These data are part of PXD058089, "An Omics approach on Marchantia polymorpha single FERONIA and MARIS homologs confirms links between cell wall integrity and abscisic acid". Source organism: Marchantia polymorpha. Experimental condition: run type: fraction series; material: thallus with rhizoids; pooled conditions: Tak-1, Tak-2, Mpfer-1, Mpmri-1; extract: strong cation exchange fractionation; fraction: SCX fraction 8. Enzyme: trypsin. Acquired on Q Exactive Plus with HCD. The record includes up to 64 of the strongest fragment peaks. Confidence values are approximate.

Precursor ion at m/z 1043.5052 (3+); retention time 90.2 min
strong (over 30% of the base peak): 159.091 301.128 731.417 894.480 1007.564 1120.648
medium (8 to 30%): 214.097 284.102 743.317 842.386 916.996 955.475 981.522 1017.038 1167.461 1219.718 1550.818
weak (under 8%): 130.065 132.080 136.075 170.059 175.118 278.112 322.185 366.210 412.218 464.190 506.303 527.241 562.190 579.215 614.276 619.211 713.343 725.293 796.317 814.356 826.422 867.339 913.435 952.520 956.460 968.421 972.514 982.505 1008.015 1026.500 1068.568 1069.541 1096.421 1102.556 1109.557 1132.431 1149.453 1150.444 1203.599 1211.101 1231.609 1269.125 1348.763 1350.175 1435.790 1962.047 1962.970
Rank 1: KWNYDGSSTGQAPGEDSEVILYPQAIFR (90%)
PTMs: none | Calculated monoisotopic mass: 3127.4887 Da | Matched intensity: 58% | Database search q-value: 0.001
Fragment annotation:
- 175.118: y1
- 322.185: y2
- 506.303: y4
- 731.417: y6
- 366.210: y6 2+
- 894.480: y7
- 1007.564: y8
- 1120.648: y9
- 1219.718: y10
- 1348.763: y11
- 1435.790: y12
- 1550.818: y13
- 1008.015: y18-H2O 2+
- 278.112: NY internal
- 301.128: WN internal
- 464.190: WNY internal
- 579.215: WNYD internal
- 136.075: imm. Y
- 159.091: imm. W